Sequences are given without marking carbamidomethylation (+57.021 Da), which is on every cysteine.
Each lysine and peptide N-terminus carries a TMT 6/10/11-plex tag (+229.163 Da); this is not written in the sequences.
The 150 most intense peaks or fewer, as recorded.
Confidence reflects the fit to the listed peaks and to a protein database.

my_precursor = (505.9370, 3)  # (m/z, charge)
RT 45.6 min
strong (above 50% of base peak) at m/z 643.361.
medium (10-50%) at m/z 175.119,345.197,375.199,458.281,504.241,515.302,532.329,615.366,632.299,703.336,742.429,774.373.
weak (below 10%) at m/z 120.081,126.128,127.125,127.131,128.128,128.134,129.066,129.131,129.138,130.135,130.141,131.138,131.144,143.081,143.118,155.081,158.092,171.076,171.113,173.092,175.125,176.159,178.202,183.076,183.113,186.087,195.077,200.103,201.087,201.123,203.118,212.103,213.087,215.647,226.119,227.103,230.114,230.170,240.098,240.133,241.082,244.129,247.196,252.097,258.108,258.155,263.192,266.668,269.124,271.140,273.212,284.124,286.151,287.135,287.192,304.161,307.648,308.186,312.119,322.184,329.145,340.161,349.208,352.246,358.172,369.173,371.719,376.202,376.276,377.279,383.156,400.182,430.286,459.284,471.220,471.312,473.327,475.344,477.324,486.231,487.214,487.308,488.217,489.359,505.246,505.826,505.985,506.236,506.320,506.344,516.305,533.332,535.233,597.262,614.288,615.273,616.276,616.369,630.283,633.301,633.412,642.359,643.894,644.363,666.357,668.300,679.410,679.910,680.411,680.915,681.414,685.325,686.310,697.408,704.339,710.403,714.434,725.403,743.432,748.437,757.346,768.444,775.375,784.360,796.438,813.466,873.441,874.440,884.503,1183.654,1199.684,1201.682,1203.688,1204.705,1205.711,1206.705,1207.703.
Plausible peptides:
1. DLGQVAAQEAER (0.99)
Modified residues: only the fixed ones | Error: -0.0 ppm | Intensity explained: 77% | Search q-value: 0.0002 | Source protein: Methylthioribose-1-phosphate isomerase (Mri1, Q9CQT1) | Protein positions: 102-113 | Species: Mus musculus | Order taken from the database: none
Annotation:
126.128	reporter ion
127.125	reporter ion
127.131	reporter ion
128.128	reporter ion
128.134	reporter ion
129.131	reporter ion
129.138	reporter ion
130.135	reporter ion
130.141	reporter ion
131.138	reporter ion
131.144	reporter ion
143.081	int AA
143.118	int LG-CO
158.092	y1-NH3+
171.113	int LG
173.092	int EA-CO
175.119	y1+
183.076	int EA-H2O
186.087	int GQ
200.103	int AQ
201.087	int EA
230.114	int QE-CO
230.170	tag ion
240.098	int QE-H2O
258.108	int QE
271.140	int AAQ
286.151	y2-H2O+
287.135	y2-NH3+
304.161	y2+
307.648	y5-H2O++
329.145	int AQE
345.197	b1+
358.172	y3-NH3+
375.199	y3+
376.202	y3+ iso1
400.182	int AAQE
430.286	a2+
458.281	b2+
459.284	b2+ iso1
486.231	y4-H2O+
487.214	y4-NH3+
487.308	a3+
488.217	y4-NH3+ iso1
504.241	y4+
505.246	y4+ iso1
515.302	b3+
516.305	b3+ iso1
614.288	y5-H2O+
615.273	y5-NH3+
615.366	a4+
616.276	y5-NH3+ iso1
616.369	a4+ iso1
632.299	y5+
633.301	y5+ iso1
643.361	b4+
644.363	b4+ iso1
685.325	y6-H2O+
686.310	y6-NH3+
703.336	y6+
704.339	y6+ iso1
714.434	a5+
725.403	b5-NH3+
742.429	b5+
743.432	b5+ iso1
757.346	y7-NH3+
774.373	y7+
775.375	y7+ iso1
796.438	b6-NH3+
813.466	b6+
873.441	y8+
874.440	y8+ iso1
884.503	b7+

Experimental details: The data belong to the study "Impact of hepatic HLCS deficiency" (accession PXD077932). In terms of species, the sample is from Mus musculus. The enzyme used for digestion was trypsin. Instrument: Orbitrap Fusion Lumos; fragmentation: HCD.